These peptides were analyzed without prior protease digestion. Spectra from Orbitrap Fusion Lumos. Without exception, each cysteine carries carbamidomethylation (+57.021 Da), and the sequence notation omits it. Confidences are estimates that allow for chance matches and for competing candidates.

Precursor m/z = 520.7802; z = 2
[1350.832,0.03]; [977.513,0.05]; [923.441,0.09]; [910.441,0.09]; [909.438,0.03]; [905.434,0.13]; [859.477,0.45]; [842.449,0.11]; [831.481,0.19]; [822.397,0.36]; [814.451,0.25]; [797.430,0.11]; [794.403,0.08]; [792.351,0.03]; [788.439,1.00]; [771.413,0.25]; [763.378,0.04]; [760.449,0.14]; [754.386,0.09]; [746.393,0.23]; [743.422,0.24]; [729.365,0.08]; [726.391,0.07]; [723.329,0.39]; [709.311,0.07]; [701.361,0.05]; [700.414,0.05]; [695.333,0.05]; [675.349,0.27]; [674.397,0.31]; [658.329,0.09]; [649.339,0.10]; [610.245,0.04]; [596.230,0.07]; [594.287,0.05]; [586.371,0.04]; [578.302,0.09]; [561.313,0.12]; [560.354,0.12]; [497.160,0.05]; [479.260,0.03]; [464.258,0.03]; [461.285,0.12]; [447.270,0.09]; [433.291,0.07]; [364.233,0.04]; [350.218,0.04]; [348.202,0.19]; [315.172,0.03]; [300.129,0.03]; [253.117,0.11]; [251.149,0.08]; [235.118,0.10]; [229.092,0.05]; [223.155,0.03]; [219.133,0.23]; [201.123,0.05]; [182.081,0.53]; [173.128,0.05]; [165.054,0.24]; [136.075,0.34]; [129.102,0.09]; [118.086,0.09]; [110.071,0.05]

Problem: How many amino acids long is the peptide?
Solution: Peptide length = 9 residues.

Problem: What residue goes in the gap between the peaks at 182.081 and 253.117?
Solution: Observed 71.036, residue mass 71.037, matched to alanine (A).

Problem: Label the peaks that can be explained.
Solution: 182.081 (y1) | 253.117 (y2) | 348.202 (b3) | 461.285 (b4) | 560.354 (b5) | 674.397 (b6) | 788.439 (b7) | 859.477 (b8) | 910.441 (y8-NH3) | 771.413 (b7-NH3) | 842.449 (b8-NH3) | 433.291 (a4) | 760.449 (a7) | 831.481 (a8) | 223.155 (int. HI-CO) | 229.092 (int. NN) | 235.118 (int. PH) | 251.149 (int. HI) | 300.129 (int. NNA) | 350.218 (int. HIV) | 447.270 (int. PHIV) | 464.258 (int. HIVN) | 561.313 (int. PHIVN) | 110.071 (immonium H) | 136.075 (immonium Y)

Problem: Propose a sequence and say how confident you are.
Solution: IPHIVNNAY
Assignment confidence: 99%

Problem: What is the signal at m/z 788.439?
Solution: The annotation at m/z 788.439 is b7, which stands for the first 7 residues (IPHIVNN), charge 1+.